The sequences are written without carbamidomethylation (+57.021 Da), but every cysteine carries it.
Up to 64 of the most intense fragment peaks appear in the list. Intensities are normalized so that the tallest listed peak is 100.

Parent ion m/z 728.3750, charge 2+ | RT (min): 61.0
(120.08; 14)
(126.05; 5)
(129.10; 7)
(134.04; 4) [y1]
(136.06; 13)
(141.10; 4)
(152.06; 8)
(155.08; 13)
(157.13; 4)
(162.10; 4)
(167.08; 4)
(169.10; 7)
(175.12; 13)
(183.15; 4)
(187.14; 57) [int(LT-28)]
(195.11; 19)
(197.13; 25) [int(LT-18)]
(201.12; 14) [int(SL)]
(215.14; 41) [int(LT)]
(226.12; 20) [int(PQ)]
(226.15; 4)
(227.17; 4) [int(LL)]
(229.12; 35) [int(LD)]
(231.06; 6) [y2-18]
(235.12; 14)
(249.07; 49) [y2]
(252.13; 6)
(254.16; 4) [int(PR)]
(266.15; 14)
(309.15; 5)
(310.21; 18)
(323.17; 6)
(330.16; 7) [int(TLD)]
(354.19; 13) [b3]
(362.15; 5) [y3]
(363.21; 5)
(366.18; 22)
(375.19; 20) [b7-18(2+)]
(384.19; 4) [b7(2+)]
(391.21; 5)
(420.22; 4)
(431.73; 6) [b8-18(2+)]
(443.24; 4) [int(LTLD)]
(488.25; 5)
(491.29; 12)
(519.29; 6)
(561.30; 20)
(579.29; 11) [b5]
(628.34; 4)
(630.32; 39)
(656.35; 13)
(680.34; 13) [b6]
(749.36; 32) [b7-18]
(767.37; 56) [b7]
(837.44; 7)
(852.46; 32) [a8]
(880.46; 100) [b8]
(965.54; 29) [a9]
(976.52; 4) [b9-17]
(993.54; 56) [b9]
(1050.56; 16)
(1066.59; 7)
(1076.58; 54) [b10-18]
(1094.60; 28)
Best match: (+43.01)-GPRPQTSLLTLDD
Confidence: probable, 85%
Modifications: carbamylation on the N-terminus; Formula: C61H102N18O23; Calculated monoisotopic mass: 1454.7365 Da; Cleavages seen: 9 of 12; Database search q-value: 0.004

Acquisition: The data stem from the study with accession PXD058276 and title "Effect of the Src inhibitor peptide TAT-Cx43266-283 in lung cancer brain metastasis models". The sample material stems from Mus musculus. Sample details: extract: phosphopeptides (titanium dioxide enrichment). Proteolysis: trypsin. Data acquired on Q Exactive.